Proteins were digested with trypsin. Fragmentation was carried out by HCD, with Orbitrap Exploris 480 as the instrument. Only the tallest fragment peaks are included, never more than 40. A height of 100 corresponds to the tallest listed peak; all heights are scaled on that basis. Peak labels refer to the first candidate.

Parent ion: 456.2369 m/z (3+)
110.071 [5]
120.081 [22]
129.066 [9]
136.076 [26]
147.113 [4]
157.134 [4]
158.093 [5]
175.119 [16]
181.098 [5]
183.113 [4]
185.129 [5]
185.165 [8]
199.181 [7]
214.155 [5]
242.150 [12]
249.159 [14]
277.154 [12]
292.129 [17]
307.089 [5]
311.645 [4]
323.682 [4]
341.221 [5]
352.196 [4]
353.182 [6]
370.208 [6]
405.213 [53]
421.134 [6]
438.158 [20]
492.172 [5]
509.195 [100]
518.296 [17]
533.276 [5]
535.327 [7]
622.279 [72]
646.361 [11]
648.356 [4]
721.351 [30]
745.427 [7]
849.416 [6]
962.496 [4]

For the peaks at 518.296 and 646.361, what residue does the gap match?
The two peaks differ by 128.065; this matches glutamine (Q), residue mass 128.059.

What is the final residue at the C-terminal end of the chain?
That is arginine (R).

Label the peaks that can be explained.
y1 +R = 175.12, y3 +NC[Methylthio] = 438.16, y4 +A = 509.20, y5 +L = 622.28, y5 2+ = 311.65, y6 +V = 721.35, y7 +Q = 849.42, y8 +L = 962.50, b2 +IY = 277.15, b3 +Q = 405.21, b4 +L = 518.30, b5 +Q = 646.36, b6 +V = 745.43, y1-NH3 = 158.09, y2-NH3 = 307.09, y3-NH3 = 421.13, y4-NH3 = 492.17, a2 = 249.16, int LA-CO = 157.13, int LA = 185.13, int QL-CO = 214.16, int QL = 242.15, int YQ = 292.13, int LQV = 341.22, int QLQ = 370.21, imm(Y) = 136.08

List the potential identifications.
#1 IYQLQVLANC[Methylthio]R: confident, 99%

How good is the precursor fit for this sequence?
Taking 456.2372 as the calculated m/z, the error equals -0.6 ppm.

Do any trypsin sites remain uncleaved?
No missed cleavages.

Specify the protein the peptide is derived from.
Serine hydroxymethyltransferase (Shmt1, Q6TXG7), residues 523 to 533.

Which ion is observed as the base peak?
m/z 509.195 is due to y4, that is, the last 4 residues (ANCR), charge 1+.